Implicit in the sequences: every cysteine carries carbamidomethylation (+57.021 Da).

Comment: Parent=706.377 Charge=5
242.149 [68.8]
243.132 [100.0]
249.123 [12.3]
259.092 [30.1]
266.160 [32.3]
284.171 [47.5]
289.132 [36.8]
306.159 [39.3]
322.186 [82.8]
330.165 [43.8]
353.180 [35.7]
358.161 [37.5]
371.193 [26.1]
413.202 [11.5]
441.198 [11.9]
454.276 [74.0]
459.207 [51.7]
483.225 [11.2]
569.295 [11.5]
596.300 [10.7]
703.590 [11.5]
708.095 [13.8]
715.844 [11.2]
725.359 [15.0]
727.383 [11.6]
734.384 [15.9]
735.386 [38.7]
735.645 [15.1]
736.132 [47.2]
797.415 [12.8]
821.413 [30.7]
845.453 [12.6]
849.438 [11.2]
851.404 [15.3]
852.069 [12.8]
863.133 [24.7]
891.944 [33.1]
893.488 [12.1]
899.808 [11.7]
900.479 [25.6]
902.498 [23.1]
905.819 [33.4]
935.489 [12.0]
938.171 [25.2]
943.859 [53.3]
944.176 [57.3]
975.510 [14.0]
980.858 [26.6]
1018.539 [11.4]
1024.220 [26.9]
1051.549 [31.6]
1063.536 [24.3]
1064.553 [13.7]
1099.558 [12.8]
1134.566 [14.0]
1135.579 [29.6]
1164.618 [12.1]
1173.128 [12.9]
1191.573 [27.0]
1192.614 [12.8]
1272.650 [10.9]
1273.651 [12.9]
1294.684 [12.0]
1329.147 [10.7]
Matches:
#1 TDLEIQIEELNKDLALLKKEHQEEVDGLHK: 90%
Modified residues: none
Elemental formula: C154H255N41O53
Calculated monoisotopic mass: 3526.8519 Da
Protein: Keratin, type I cytoskeletal 20 (KRT20, P35900)
Protein positions: 188-217
Protein's organism: Homo sapiens
Neutral mass: 3526.849 Da
What each peak is:
mz,ion
266.160,y2-H2O+
284.171,y2+
330.165,b3+
353.180,EIQ-H2O internal
358.161,DLE internal
371.193,EIQ internal
441.198,b4-H2O+
454.276,y4+
459.207,b4+
569.295,y5+
715.844,y12-H2O++
797.415,y7+
845.453,y14++
893.488,y15-NH3++
905.819,y23+++
1191.573,y10+

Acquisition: The sample is from Homo sapiens. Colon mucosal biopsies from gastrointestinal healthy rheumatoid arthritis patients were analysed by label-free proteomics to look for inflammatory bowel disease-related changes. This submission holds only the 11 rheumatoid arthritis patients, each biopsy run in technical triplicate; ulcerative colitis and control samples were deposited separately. Sample details: material: colon mucosa biopsy; clinical group: rheumatoid arthritis, gastrointestinal healthy; method: label-free LC-MS/MS, Q Exactive Plus, positive DDA. The peptides come from proteins digested with trypsin. Fragment ions were generated by HCD.